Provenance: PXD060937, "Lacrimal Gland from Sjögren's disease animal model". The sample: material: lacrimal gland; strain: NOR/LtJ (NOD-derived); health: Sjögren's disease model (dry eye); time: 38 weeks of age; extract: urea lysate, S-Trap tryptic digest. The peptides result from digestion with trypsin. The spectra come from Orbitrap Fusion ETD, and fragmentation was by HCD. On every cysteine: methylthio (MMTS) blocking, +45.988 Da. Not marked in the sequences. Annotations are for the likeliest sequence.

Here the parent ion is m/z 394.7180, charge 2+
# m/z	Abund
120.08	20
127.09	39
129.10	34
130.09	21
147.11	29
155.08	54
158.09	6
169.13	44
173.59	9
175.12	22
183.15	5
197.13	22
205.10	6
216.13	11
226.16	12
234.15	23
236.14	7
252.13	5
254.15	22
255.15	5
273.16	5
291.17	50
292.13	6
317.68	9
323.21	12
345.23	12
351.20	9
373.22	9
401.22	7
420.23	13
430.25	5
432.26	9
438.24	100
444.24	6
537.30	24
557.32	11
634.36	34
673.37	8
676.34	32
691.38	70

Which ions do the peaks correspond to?
m/z 147.11: y1+ +K
m/z 234.15: y2+ +S
m/z 291.17: y3+ +G
m/z 438.24: y4+ +F
m/z 537.30: y5+ +V
m/z 634.36: y6+ +P
m/z 317.68: y6++
m/z 691.38: y7+ +G
m/z 155.08: b2+ +PG
m/z 252.13: b3+ +P
m/z 351.20: b4+ +V
m/z 129.10: y1-H2O+
m/z 130.09: y1-NH3+
m/z 216.13: y2-H2O+
m/z 273.16: y3-H2O+
m/z 420.23: y4-H2O+
m/z 673.37: y7-H2O+
m/z 127.09: a2+
m/z 323.21: a4+
m/z 169.13: PV-CO internal
m/z 197.13: PV internal
m/z 205.10: FG internal
m/z 254.15: GPV internal
m/z 292.13: FGS internal
m/z 401.22: GPVF internal
m/z 120.08: imm. F

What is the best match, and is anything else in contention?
{"PGPVFGSK": "99%"}

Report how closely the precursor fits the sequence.
The error is -1.8 ppm, given a calculated m/z of 394.7187.

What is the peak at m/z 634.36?
The signal at m/z 634.36 corresponds to y6+, namely the last 6 residues (PVFGSK), charge 1+.

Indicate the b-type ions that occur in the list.
b2, b3 and b4.